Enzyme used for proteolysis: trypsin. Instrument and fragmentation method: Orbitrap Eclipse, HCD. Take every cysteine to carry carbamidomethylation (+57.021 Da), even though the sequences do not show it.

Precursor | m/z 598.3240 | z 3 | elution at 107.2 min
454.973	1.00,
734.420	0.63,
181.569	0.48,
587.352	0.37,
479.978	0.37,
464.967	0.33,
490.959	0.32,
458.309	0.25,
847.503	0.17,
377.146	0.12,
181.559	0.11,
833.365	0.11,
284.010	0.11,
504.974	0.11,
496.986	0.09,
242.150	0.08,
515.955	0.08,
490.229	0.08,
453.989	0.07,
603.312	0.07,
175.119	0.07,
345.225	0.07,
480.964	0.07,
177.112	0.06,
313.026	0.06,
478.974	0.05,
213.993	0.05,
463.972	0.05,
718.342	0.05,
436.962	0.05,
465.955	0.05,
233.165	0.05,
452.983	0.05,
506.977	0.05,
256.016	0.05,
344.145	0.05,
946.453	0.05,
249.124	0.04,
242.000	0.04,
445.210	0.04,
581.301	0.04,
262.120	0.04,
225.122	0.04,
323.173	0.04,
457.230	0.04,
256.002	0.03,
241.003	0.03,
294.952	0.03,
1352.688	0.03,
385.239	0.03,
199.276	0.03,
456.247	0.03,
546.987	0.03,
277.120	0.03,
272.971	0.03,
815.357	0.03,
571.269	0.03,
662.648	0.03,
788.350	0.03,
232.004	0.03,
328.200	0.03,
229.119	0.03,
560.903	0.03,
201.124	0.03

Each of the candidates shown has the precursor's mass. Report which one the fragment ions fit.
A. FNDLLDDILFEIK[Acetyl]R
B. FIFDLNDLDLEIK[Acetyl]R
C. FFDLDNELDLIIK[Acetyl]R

Which one? A, FNDLLDDILFEIK[Acetyl]R.

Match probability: 99%
Labelled peaks:
  175.119 y1
  345.225 y2
  458.309 y3
  587.352 y4
  734.420 y5
  847.503 y6
  262.120 b2
  377.146 b3
  490.229 b4
  603.312 b5
  718.342 b6
  833.365 b7
  946.453 b8
  328.200 y2-NH3
  815.357 b7-H2O
  344.145 LDD internal
  456.247 NDLL internal
  457.230 DLLD internal